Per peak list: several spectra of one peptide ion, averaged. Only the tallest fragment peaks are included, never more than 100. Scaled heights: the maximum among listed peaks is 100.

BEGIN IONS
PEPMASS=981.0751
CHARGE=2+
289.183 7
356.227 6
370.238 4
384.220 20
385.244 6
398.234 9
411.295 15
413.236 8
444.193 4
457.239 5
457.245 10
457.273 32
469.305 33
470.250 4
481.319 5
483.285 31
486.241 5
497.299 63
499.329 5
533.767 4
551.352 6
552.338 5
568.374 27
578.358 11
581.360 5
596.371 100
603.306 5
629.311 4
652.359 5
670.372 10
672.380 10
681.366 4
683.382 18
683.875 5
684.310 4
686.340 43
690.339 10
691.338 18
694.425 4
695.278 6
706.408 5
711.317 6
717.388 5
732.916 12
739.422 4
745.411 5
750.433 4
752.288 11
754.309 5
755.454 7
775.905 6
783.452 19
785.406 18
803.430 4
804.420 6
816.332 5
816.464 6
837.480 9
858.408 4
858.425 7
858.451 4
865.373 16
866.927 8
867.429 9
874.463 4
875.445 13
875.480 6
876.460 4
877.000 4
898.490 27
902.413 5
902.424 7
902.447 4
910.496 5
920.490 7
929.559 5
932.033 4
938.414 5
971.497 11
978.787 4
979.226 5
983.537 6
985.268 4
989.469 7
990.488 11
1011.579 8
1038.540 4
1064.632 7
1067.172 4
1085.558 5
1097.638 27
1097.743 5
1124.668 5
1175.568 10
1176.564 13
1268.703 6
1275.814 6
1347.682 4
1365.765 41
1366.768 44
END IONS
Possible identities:
* VLGGGIVPGSLILVGGDPGVGK [99%]
Share of listed intensity explained: 50%
Cleavages seen: 12 of 21
Residues whose order the peaks leave open: V1-G5, G16-D17, P18-K22
What each peak is: 596.371 = b7, 497.299 = b6, 1366.768 = y15 M+1, 686.340 = y8, 1365.765 = y15, 469.305 = a6, 457.273 = y5, 898.490 = y10, 568.374 = a7, 384.220 = b5, 683.382 = y15++, 785.406 = y9, 732.916 = y16++, 578.358 = b7-H2O, 837.480 = b10, 1011.579 = y11, 356.227 = a5, 1268.703 = y14, 1275.814 = b14, 1124.668 = y12, 581.360 = int PGSLIL, 683.875 = y15++ M+1, 629.311 = y7, 750.433 = b9

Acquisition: Taxon: Zea mays. Ions fragmented via CID.